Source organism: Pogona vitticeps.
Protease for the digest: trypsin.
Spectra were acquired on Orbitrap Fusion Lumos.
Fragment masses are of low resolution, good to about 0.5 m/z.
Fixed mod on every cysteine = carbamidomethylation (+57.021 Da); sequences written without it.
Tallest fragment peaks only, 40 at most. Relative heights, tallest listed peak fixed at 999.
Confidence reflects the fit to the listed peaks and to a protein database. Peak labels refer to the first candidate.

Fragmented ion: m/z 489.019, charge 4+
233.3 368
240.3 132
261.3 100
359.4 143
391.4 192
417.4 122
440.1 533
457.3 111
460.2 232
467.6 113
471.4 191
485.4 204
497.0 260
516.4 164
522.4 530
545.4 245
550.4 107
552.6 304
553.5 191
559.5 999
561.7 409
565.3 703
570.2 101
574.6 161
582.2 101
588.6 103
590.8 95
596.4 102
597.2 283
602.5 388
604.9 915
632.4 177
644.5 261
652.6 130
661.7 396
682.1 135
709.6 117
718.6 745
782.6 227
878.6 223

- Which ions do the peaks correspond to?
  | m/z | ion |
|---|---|
| 233.3 | a2+ |
| 261.3 | b2+ |
| 391.4 | y6++ |
| 417.4 | y3+ |
| 440.1 | y7++ |
| 497.0 | y8++ |
| 522.4 | y13+++ |
| 545.4 | y4+ |
| 561.7 | y9++ |
| 565.3 | y14+++ |
| 604.9 | y10++ |
| 632.4 | b5+ |
| 644.5 | y5+ |
| 661.7 | y11++ |
| 709.6 | y12-H2O++ |
| 718.6 | y12++ |
| 782.6 | y13++ |
| 878.6 | y7+ |

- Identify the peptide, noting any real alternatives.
  1. FLEKNLSENPHVKLER [firm]

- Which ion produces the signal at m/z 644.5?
  m/z 644.5 is labelled y5+, which refers to the last 5 residues (VKLER), charge 1+.

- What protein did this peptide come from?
  Thiol S-methyltransferase TMT1A-like (LOC110074168, A0A6J0STR3), residues 108 to 123.

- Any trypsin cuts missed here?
  The missed-cleavage count is 2, with no cut after K4 and K13.